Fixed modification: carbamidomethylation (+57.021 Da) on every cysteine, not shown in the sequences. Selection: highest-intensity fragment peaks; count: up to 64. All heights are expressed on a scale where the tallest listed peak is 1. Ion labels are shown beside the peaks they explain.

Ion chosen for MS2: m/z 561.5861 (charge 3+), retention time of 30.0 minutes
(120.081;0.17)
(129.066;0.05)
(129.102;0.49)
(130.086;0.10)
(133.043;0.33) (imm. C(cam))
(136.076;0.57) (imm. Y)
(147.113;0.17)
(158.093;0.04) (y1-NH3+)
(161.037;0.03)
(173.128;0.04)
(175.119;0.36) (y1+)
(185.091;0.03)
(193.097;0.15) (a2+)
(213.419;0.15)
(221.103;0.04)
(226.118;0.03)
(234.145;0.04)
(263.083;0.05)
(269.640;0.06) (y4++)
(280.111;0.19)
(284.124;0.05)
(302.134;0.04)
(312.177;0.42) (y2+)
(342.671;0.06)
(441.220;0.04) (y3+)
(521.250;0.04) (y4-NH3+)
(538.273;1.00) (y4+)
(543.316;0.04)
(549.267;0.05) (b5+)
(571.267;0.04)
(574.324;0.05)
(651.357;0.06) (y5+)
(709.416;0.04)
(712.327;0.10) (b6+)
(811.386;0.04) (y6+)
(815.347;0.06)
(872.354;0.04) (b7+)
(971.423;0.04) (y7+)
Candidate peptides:
1. GYKEAYCCIPEHR (99%)
Calculated mass: 1681.7341 Da
Error: +1.4 ppm
Explained intensity: 63%
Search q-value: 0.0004
Protein match: Chitin-binding type-2 domain-containing protein (DPMN_064731, A0A9D4CE42)
Species: Dreissena polymorpha
Residues whose order the peaks leave open: G1-A5

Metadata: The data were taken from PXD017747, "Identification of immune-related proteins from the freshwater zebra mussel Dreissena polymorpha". The sample was obtained from Dreissena polymorpha. Protease: trypsin. The spectra were recorded on Q Exactive HF.